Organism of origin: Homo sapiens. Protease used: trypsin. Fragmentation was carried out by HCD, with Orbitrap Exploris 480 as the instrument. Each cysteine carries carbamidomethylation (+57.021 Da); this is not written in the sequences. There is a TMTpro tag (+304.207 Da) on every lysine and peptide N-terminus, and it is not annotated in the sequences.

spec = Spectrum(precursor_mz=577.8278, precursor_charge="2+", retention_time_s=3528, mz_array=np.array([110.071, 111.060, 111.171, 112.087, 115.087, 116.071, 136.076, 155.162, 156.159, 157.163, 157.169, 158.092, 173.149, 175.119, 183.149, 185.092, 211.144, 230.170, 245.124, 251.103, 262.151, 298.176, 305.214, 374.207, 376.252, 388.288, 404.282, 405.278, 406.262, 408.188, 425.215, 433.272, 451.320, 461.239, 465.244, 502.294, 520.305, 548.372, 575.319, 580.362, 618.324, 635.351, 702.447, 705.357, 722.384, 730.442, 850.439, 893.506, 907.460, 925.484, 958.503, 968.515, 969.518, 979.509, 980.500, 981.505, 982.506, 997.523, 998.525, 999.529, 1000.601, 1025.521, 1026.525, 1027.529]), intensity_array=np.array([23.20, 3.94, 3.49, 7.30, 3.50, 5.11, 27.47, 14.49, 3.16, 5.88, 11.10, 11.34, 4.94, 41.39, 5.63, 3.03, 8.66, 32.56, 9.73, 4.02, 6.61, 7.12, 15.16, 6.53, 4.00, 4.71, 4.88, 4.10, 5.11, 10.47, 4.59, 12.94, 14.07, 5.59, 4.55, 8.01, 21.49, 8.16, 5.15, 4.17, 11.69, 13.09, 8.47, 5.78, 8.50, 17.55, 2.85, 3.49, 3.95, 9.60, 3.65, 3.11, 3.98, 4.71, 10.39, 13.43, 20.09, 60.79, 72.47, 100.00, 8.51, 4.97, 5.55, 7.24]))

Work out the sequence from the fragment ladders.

Precursor neutral mass is 1153.641 Da (m/z 577.8278, charge state 2+).

y ladder from the C-terminus, baseline water + proton = 19.018:
y1 175.119: +156.101 = R
y2 262.151: +87.032 = S
y3 425.215: +163.064 = Y
y5 635.351: +210.136 = maybe L/I + P; order not shown
y6 722.384: +87.033 = S
How far from the last y ion to MH+? 432.26 = Q with the terminal +304.21

The b ladder begins at 1.007 (a proton) and is read from the N-terminus:
b1 433.272: +432.265 = Q with the terminal +304.21
b2 520.305: +87.033 = S
b4 730.442: +210.137 = maybe L/I + P; order not shown
b5 893.506: +163.064 = Y
From the final b ion to the whole peptide (MH+ minus water): 243.13 = maybe R + S; order not shown

Partial sequence: QS[210.137]YSR.

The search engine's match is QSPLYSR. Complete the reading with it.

210.137 = PL (calculated 210.137)
Peptide mass: 1153.642 Da (calculated).

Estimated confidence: 99%
Annotation: 112.087 R-NH3 immonium; 136.076 Y immonium; 158.092 y1-NH3; 175.119 y1; 245.124 y2-NH3; 262.151 y2; 298.176 int(SPL); 305.214 whole tag; 374.207 int(PLY); 405.278 a1; 408.188 y3-NH3; 425.215 y3; 433.272 b1; 461.239 int(SPLY); 502.294 b2-H2O; 520.305 b2; 618.324 y5-NH3; 635.351 y5; 702.447 a4; 705.357 y6-NH3; 722.384 y6; 730.442 b4; 893.506 b5